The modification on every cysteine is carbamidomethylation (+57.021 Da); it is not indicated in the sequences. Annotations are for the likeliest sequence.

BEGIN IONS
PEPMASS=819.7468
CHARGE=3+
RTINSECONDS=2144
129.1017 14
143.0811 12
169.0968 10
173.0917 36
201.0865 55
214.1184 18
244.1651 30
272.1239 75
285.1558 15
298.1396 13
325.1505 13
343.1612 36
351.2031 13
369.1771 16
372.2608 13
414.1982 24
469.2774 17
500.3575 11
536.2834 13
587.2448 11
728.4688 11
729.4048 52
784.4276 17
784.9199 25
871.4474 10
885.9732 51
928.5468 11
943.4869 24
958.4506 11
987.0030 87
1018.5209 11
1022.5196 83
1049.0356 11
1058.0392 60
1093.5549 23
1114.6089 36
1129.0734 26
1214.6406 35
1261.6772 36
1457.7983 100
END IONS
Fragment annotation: 244.17: y2+; 372.26: y3+; 500.36: y4+; 728.47: y6+; 928.55: y8+; 1114.61: y10+; 1261.68: y11+; 1457.80: y13+; 729.40: y13++; 885.97: y16++; 943.49: y17++; 987.00: y18++; 1022.52: y19++; 1058.04: y20++; 1093.55: y21++; 1129.07: y22++; 201.09: b2+; 272.12: b3+; 343.16: b4+; 414.20: b5+; 129.10: y1-H2O+; 784.43: y14-H2O++; 784.92: y14-NH3++; 1049.04: y20-H2O++; 325.15: b4-H2O+; 173.09: a2+; 143.08: int. AA; 214.12: int. AAA; 285.16: int. AAAA
Top candidate: AEAAAASDGQQPVFGEAEVEKKPK [99%]
Modified residues: none
Mass error: +0.1 ppm
Explained intensity: 86%
Cleavages seen: 15 of 23
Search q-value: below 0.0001
From protein: ADP,ATP carrier protein (KIW84_077087, A0A9D4W1I7)
Protein positions: 75-98
Precursor neutral mass: 2456.219 Da
Residues whose order the peaks leave open: A1-E2, G9-Q11, P12-V13, G15-E16, A17-E18, V19-E20, P23-K24

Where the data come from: The biological source of the sample is Lathyrus oleraceus. Sample details: material: chloroplast membrane fraction; extract: sucrose gradient membrane fraction, in-gel tryptic digest. Digestion enzyme: trypsin. Source instrument: Orbitrap Eclipse.